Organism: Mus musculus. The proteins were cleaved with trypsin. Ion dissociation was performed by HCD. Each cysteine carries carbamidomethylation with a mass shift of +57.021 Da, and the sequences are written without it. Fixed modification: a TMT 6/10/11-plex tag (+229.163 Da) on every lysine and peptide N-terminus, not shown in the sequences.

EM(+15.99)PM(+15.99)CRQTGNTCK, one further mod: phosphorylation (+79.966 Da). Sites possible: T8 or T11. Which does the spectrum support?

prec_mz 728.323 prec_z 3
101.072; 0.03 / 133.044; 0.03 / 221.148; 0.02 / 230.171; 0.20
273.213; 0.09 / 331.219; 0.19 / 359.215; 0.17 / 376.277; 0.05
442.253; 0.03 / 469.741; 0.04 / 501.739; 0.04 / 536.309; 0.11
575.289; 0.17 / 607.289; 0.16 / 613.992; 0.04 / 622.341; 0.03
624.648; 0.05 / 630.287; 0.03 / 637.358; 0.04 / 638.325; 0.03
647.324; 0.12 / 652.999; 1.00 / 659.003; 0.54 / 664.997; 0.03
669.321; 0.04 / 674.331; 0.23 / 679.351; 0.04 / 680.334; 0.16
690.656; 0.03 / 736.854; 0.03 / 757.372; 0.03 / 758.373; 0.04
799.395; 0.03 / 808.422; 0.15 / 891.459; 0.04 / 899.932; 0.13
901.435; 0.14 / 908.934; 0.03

It is on T8, making the peptide EM(+15.99)PM(+15.99)CRQT(+79.97)GNTCK. y3 at 637.358 and y5 at 808.422 will fit T8 but will not fit T11.

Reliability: 98%
Peak labels: 101.072 imm. Q; 133.044 imm. C(cam); 230.171 intact tag; 331.219 a1; 359.215 b1; 376.277 y1; 442.253 b2-CH4SO; 536.309 y2; 637.358 y3; 808.422 y5; 891.459 y6-H3PO4